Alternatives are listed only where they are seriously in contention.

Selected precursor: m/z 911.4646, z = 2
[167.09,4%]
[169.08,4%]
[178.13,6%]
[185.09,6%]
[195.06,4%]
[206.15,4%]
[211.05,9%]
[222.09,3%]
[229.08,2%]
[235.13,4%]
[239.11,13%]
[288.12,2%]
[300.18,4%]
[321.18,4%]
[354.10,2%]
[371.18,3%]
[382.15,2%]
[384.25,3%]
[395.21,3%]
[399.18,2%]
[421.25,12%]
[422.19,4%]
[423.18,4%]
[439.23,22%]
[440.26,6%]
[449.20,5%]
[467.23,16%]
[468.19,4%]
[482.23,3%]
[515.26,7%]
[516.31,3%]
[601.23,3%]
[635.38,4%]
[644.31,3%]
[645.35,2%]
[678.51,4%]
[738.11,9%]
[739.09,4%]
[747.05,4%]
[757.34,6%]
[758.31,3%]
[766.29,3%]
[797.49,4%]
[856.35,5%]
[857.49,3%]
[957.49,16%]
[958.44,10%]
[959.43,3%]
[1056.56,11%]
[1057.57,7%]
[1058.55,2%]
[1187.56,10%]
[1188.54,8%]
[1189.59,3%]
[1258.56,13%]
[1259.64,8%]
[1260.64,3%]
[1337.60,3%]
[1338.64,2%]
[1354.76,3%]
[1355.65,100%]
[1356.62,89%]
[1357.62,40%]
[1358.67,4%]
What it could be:
  LDTHPAMVTVLEMGAAR(+10.01) | 0.99
PTMs: a heavy SILAC label on R17 | Molecular formula: C71[13C]6H130N18[15N]4O24S2 | Monoisotopic mass: 1820.9152 Da | Error: -0.3 ppm | From protein: Heat shock protein 75 kDa, mitochondrial (TRAP1, Q12931) | Stretches of unproven order: L1-D2, T3-H4, G14-A16
What each peak is:
[167.09,4%] (y1-H2O)
[169.08,4%] (?)
[178.13,6%] (?)
[185.09,6%] (y1)
[195.06,4%] (?)
[206.15,4%] (?)
[211.05,9%] (b2-H2O)
[222.09,3%] (?)
[229.08,2%] (b2)
[235.13,4%] (?)
[239.11,13%] (y2-NH3)
[288.12,2%] (?)
[300.18,4%] (?)
[321.18,4%] (?)
[354.10,2%] (?)
[371.18,3%] (?)
[382.15,2%] (?)
[384.25,3%] (y4)
[395.21,3%] (?)
[399.18,2%] (?)
[421.25,12%] (?)
[422.19,4%] (?)
[423.18,4%] (?)
[439.23,22%] (a4)
[440.26,6%] (?)
[449.20,5%] (b4-H2O)
[467.23,16%] (b4)
[468.19,4%] (b4 isotope)
[482.23,3%] (?)
[515.26,7%] (y5)
[516.31,3%] (y5 isotope)
[601.23,3%] (?)
[635.38,4%] (b6)
[644.31,3%] (y6)
[645.35,2%] (?)
[678.51,4%] (y13²⁺)
[738.11,9%] (y14-H2O²⁺)
[739.09,4%] (?)
[747.05,4%] (?)
[757.34,6%] (y7)
[758.31,3%] (y7 isotope)
[766.29,3%] (b7)
[797.49,4%] (y15²⁺)
[856.35,5%] (y8)
[857.49,3%] (y8 isotope)
[957.49,16%] (y9)
[958.44,10%] (y9 isotope)
[959.43,3%] (?)
[1056.56,11%] (y10)
[1057.57,7%] (y10 isotope)
[1058.55,2%] (?)
[1187.56,10%] (y11)
[1188.54,8%] (y11 isotope)
[1189.59,3%] (?)
[1258.56,13%] (y12)
[1259.64,8%] (y12 isotope)
[1260.64,3%] (?)
[1337.60,3%] (y13-H2O)
[1338.64,2%] (?)
[1354.76,3%] (?)
[1355.65,100%] (y13)
[1356.62,89%] (y13 isotope)
[1357.62,40%] (?)
[1358.67,4%] (?)

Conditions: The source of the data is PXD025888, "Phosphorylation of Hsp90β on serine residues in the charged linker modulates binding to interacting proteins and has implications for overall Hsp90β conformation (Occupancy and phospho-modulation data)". This sample is of Homo sapiens origin. Instrument = Orbitrap Fusion. Fragment m/z values are accurate only to about 0.5.